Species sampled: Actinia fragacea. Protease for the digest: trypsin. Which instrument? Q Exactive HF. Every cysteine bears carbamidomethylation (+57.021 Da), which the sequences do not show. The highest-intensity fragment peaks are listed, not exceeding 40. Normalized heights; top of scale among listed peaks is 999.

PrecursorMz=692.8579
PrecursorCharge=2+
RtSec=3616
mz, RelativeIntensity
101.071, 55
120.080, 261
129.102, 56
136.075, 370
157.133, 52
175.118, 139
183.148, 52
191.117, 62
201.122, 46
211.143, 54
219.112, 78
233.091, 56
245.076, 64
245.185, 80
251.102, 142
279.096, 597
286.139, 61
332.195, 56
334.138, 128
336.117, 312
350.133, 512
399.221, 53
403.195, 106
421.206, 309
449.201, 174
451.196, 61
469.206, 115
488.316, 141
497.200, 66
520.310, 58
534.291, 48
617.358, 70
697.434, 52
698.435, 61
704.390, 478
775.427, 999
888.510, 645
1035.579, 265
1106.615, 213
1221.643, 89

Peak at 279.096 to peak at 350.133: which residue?
Delta = 71.037; match: alanine (A) (residue mass 71.037).

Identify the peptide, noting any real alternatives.
YDAFLASESLIR 99%

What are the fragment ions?
120.080 → immonium F
136.075 → immonium Y
175.118 → y1
191.117 → internal AF-CO
201.122 → internal SL
219.112 → internal AF
251.102 → a2
279.096 → b2
332.195 → internal AFL
334.138 → internal DAF
350.133 → b3
469.206 → a4
488.316 → y4
497.200 → b4
617.358 → y5
704.390 → y6
775.427 → y7
888.510 → y8
1035.579 → y9
1106.615 → y10
1221.643 → y11